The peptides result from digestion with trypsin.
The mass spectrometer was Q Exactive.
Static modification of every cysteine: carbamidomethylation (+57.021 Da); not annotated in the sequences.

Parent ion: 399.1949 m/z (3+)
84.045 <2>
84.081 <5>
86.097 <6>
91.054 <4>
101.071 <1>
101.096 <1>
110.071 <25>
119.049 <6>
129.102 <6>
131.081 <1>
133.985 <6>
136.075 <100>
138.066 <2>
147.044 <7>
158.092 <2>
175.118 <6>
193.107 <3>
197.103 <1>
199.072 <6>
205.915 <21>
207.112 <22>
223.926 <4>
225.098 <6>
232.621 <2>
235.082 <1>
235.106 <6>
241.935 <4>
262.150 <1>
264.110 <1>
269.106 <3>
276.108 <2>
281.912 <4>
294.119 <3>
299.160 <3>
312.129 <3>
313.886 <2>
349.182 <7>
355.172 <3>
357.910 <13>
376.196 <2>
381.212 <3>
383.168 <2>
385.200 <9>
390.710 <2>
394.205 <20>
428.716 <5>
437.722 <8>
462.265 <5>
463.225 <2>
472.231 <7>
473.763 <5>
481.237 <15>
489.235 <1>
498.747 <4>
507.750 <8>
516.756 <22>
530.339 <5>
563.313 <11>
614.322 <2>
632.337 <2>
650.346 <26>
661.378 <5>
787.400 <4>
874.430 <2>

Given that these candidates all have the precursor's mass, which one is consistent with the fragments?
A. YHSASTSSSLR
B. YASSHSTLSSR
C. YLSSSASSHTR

B. Matching b and y ions: 4 for A, 13 for B and 2 for C.

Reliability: 99%
Ions assigned: y1 = 175.118, y2 = 262.150, y3 = 349.182, y4 = 462.265, y5 = 563.313, y6 = 650.346, y7 = 787.400, y7++ = 394.205, y8 = 874.430, y8++ = 437.722, y9++ = 481.237, y10++ = 516.756, b2 = 235.106, y1-NH3 = 158.092, y6-H2O = 632.337, y7-H2O++ = 385.200, y8-H2O++ = 428.716, y9-H2O++ = 472.231, y10-H2O++ = 507.750, a2 = 207.112, SH-CO internal = 197.103, SH internal = 225.098, SSH-H2O internal = 294.119, SSH internal = 312.129, ASSH internal = 383.168, Imm-L/I = 86.097, Imm-H = 110.071, Imm-Y = 136.075